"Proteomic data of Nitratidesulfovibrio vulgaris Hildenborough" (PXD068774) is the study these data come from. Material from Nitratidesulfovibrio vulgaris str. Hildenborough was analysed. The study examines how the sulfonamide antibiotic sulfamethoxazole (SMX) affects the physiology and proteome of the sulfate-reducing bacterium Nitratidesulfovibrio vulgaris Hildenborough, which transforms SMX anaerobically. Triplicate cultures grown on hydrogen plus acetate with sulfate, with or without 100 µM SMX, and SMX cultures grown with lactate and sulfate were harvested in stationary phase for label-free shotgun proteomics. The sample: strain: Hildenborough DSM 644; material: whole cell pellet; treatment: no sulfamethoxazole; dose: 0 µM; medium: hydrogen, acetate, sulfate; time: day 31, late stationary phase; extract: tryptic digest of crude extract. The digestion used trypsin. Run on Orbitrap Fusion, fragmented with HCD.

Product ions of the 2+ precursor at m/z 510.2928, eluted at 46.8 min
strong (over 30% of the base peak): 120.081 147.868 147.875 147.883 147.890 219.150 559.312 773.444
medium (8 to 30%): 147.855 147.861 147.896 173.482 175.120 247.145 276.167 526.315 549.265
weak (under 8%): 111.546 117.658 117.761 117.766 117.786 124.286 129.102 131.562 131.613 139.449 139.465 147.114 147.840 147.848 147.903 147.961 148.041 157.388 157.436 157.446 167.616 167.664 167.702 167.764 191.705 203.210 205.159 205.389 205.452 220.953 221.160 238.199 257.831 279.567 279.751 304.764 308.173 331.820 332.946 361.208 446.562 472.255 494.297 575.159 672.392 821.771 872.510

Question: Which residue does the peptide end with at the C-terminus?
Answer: Lysine, symbol K.

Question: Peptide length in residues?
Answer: The peptide has 9 residues.

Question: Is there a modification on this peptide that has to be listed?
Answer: Modifications to report: none.

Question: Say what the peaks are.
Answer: {"y1": 147.114, "y3": 361.208, "y5": 559.312, "y6": 672.392, "y7": 773.444, "y8": 872.510, "b2": 247.145, "y1-H2O": 129.102, "a2": 219.150, "imm(F)": 120.081}

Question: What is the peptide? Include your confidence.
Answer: FVTLPTVDK
Match confidence: confident
Alternatives: n/a